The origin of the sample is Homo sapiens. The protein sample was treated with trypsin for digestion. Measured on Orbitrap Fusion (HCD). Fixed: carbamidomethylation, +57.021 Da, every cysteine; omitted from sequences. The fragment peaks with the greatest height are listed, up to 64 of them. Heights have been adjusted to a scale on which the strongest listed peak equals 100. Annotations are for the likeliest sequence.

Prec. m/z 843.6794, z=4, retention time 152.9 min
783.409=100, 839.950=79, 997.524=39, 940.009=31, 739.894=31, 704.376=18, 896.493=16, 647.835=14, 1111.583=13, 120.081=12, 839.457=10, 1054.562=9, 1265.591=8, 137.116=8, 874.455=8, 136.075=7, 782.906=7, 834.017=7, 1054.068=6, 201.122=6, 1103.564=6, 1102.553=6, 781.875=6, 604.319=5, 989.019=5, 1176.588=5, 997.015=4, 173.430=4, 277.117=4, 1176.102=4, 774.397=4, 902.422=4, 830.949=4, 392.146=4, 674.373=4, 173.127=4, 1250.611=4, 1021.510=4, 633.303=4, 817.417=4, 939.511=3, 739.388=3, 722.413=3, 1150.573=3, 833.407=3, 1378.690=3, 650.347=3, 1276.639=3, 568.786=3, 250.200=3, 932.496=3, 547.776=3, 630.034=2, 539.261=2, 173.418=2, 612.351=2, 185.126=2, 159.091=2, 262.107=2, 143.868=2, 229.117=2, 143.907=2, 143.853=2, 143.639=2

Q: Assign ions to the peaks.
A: [(120.081, "Imm-F"), (136.075, "Imm-Y"), (173.127, "internal SL-CO"), (185.126, "y1"), (201.122, "internal SL"), (229.117, "internal DL"), (250.200, "b2"), (277.117, "internal EF"), (392.146, "internal FED"), (539.261, "y9-NH3 2+"), (547.776, "y9 2+"), (604.319, "y10 2+"), (633.303, "b11 2+"), (647.835, "y11 2+"), (674.373, "b6"), (704.376, "y12 2+"), (722.413, "y6"), (739.894, "y13 2+"), (774.397, "y14-H2O 2+"), (781.875, "b14-H2O 2+"), (783.409, "y14 2+"), (830.949, "y15-H2O 2+"), (839.950, "y15 2+"), (874.455, "b8"), (896.493, "y16 2+"), (940.009, "y17 2+"), (989.019, "y18-NH3 2+"), (997.524, "y18 2+"), (1054.068, "y19 2+"), (1054.562, "y19 2+ iso1"), (1111.583, "y20 2+"), (1150.573, "b10"), (1176.102, "y21 2+"), (1265.591, "b11"), (1276.639, "y11-H2O"), (1378.690, "b12")]

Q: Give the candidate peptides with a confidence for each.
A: LK[+8.0142]GFGYAEFEDLDSLLSALSLNEESLGNR[+10.0083]R[+10.0083]
P(correct): 0.99

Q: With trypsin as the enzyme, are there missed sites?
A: No, none.

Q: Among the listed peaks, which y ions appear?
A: y1, y6, y9, y10, y11, y12, y13, y14, y15, y16, y17, y18, y19, y20 and y21.

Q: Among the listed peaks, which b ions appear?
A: b2, b6, b8, b10, b11 and b12.